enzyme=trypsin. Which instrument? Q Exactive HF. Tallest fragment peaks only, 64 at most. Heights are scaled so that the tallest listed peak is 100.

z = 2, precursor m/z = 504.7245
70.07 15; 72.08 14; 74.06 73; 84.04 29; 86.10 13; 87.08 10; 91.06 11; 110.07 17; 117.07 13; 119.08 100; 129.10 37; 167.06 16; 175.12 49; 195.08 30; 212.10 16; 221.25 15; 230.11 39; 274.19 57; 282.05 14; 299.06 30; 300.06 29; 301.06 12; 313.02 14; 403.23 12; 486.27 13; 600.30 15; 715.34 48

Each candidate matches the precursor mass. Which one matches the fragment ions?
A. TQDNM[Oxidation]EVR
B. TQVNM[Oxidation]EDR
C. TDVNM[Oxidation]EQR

A, sequence TQDNM[Oxidation]EVR. Matches among the b and y ions: 4 for A, 2 for B and 1 for C.

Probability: 99%
Assignments: 72.08: imm. V; 74.06: a1; 84.04: imm. E-H2O; 175.12: y1; 212.10: b2-H2O; 230.11: b2; 274.19: y2; 403.23: y3; 486.27: y4-CH4SO